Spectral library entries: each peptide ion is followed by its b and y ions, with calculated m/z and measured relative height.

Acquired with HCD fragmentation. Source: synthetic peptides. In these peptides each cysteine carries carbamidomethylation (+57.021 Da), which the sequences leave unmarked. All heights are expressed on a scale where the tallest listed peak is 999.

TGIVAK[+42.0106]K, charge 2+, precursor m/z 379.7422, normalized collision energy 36
147.113 210 y1
159.076 320 b2
244.166 40 y4++
272.160 90 b3
317.218 999 y2
388.255 819 y3
487.324 709 y4
600.408 80 y5
657.429 120 y6

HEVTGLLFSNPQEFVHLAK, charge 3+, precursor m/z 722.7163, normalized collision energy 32
147.113 100 y1
218.150 120 y2
267.109 210 b2
319.169 30 b6++
331.234 90 y3
366.177 120 b3
375.711 70 b7++
449.245 50 b8++
467.225 60 b4
468.293 250 y4
492.761 30 b9++
524.246 160 b5
534.795 579 y9++
567.361 100 y5
591.817 20 y10++
598.309 30 b11++
635.333 20 y11++
637.330 829 b6
708.867 20 y12++
714.430 150 y6
750.414 999 b7
843.472 240 y7
897.483 170 b8
918.457 30 b16++
971.531 120 y8
974.999 20 b17++
984.515 80 b9
1068.584 549 y9
1098.558 130 b10
1182.627 60 y10
1269.659 90 y11
1416.727 40 y12
1698.849 20 b15

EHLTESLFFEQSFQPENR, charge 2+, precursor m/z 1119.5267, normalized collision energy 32
175.119 50 y1
267.109 599 b2
289.162 190 y2
380.193 490 b3
481.241 130 b4
515.257 669 y4
610.283 140 b5
643.316 999 y5
790.384 50 y6
810.399 50 b7
877.416 210 y7
957.468 170 b8
1005.475 200 y8
1134.517 310 y9
1281.586 310 y10
1428.654 390 y11
1541.738 60 y12
1628.770 170 y13
1757.813 70 y14
1858.861 70 y15

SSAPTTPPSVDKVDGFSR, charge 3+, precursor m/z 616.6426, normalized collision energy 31
175.071 30 b2
175.119 30 y1
246.108 10 b3
404.719 20 y7++
462.233 10 y8++
466.241 80 y4
511.767 10 y9++
555.283 20 y10++
581.268 70 y5
603.809 160 y11++
652.336 999 y12++
680.336 60 y6
702.859 240 y13++
753.383 110 y14++
801.910 210 y15++
808.431 30 y7
837.428 20 y16++
923.458 30 y8
1109.559 20 y10
1206.611 70 y11
1303.664 50 y12

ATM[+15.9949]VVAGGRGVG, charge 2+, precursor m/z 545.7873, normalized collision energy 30
173.092 50 b2
320.127 370 b3
388.230 10 y4
419.196 330 b4
445.252 70 y5
458.737 20 b10++
459.745 90 y10++
502.273 490 y6
510.269 40 y11++
518.264 100 b5
573.310 999 y7
589.301 30 b6
672.379 819 y8
771.447 410 y9
916.467 20 b10
918.483 70 y10

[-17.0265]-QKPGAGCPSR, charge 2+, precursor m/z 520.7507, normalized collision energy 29
175.119 20 y1
240.134 260 b2
337.187 30 b3
359.204 70 y3
394.208 10 b4
401.187 999 y8++
465.246 70 b5
519.234 30 y4
522.267 10 b6
576.256 130 y5
647.293 40 y6
682.298 30 b7
704.314 90 y7
801.367 350 y8

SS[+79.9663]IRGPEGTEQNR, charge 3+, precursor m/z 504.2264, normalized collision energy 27
175.119 110 y1
209.114 20 y3++
255.038 90 b2
273.635 50 y4++
289.162 180 y2
324.159 180 y5++
352.670 130 y6++
404.173 70 b7++
417.220 799 y3
465.717 90 y8++
483.208 30 b9++
494.228 60 y9++
524.223 30 b4
546.263 999 y4
572.279 300 y10++
581.244 60 b5
628.821 360 y11++
647.311 290 y5
704.332 849 y6
712.320 60 y12++
807.340 90 b7
833.375 160 y7
864.361 80 b8

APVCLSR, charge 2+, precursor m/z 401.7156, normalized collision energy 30
169.097 230 b2
175.119 60 y1
262.151 60 y2
268.136 10 y4++
268.166 20 b3
317.671 20 y5++
366.197 809 y6++
375.235 150 y3
535.266 999 y4
634.334 769 y5
731.387 160 y6

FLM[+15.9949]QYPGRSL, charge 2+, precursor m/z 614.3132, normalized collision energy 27
261.160 120 b2
408.195 130 b3
432.257 50 y4
484.237 220 y8++
505.250 20 b8++
529.309 999 y5
536.254 90 b4
540.779 50 y9++
548.766 10 b9++
692.373 390 y6
699.317 70 b5
820.431 410 y7
967.467 300 y8
1080.551 20 y9

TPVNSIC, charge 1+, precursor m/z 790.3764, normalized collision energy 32
179.048 659 y1
199.108 505 b2
292.133 484 y2
298.176 639 b3
412.219 886 b4
493.208 216 y4
499.251 999 b5
612.335 258 b6
689.329 227 y6

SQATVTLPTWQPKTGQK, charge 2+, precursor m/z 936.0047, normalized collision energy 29
216.098 110 b2
287.135 80 b3
332.193 20 y3
388.183 70 b4
433.241 20 y4
487.251 40 b5
585.817 30 y10++
588.299 60 b6
642.359 10 y11++
658.388 270 y6
692.883 40 y12++
701.383 60 b7
786.447 60 y7
792.941 50 y14++
828.459 40 y15++
972.526 20 y8
1073.574 20 y9
1085.563 20 b10
1170.627 999 y10
1283.711 130 y11
1384.758 290 y12
1483.827 60 y13
1584.874 20 y14
1655.911 20 y15

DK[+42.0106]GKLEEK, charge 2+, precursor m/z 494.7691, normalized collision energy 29
147.113 849 y1
276.155 360 y2
286.140 360 b2
343.161 180 b3
405.198 70 y3
437.256 669 y7++
518.282 230 y4
584.340 80 b5
703.398 999 y6
713.383 320 b6
842.425 300 b7